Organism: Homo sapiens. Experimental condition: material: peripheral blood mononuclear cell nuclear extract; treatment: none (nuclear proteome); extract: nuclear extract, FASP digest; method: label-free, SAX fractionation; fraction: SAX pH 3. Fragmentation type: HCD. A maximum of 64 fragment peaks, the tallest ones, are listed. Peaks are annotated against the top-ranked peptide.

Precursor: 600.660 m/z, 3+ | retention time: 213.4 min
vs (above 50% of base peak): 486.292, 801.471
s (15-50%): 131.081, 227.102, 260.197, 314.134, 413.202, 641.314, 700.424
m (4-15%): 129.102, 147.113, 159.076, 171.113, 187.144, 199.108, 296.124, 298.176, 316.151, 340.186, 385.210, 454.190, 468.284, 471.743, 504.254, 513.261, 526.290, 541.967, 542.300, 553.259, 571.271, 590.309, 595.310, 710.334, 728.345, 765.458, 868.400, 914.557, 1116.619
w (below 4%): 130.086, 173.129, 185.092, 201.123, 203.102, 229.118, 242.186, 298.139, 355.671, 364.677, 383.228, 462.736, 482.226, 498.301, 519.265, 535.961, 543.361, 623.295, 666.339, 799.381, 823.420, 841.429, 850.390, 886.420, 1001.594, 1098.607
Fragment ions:
129.102 → y1-H2O
130.086 → y1-NH3
131.081 → a2
147.113 → y1
159.076 → b2
171.113 → PT-CO internal
173.129 → SL-CO internal
185.092 → TT-H2O internal
199.108 → PT internal
201.123 → SL internal
203.102 → TT internal
227.102 → PE internal
229.118 → LD internal
242.186 → y2-H2O
260.197 → y2
296.124 → PTD-H2O internal
298.139 → TDV-H2O internal
314.134 → PTD internal
316.151 → TDV internal
340.186 → IPE internal
413.202 → PTDV internal
454.190 → b5-H2O
468.284 → y4-H2O
486.292 → y4
526.290 → PTDVL internal
553.259 → b6-H2O
571.271 → b6
641.314 → PTDVLD internal
666.339 → b7-H2O
700.424 → y6
799.381 → b8
801.471 → y7
868.400 → b9-H2O
886.420 → b9
914.557 → y8
1001.594 → y9
1098.607 → y10-H2O
1116.619 → y10
Likeliest peptide: SAPTDVLDSLTTIPELK
Match confidence: very high
Alternatives: none close
Modified residues: none; Chemical formula: C79H134N18O29; Share of listed intensity explained: 78%; Bond coverage: 10 of 16; Source protein: Fermitin family homolog 3 (FERMT3, Q86UX7); Taxon: Homo sapiens